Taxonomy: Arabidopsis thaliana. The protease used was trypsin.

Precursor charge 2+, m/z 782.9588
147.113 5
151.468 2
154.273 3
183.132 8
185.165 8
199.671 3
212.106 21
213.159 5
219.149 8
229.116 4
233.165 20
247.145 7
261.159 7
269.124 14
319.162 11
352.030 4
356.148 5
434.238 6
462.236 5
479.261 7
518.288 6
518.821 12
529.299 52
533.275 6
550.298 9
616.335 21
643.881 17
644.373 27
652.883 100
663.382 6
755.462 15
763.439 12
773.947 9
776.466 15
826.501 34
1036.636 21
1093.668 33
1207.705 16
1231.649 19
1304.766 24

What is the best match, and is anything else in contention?
FLPNGPIALLPIGDK
P(correct): 99%

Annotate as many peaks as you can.
* 147.11 = y1
* 233.17 = a2
* 261.16 = b2
* 269.12 = int PNG
* 319.16 = y3
* 479.26 = int PNGPI
* 518.82 = y10²⁺
* 529.30 = y5
* 550.30 = int PNGPIA
* 643.88 = y13-H2O²⁺
* 644.37 = y13-NH3²⁺
* 652.88 = y13²⁺
* 755.46 = y7
* 773.95 = p-H2O²⁺
* 826.50 = y8
* 1036.64 = b10
* 1093.67 = y11
* 1207.71 = y12
* 1304.77 = y13

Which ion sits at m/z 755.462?
The peak at m/z 755.462 is y7: the last 7 residues (LLPIGDK), charge 1+.

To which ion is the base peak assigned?
m/z 652.883 is due to y13²⁺, that is, the last 13 residues (PNGPIALLPIGDK), charge 2+.

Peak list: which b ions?
b2 and b10.

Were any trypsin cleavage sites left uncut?
There are none.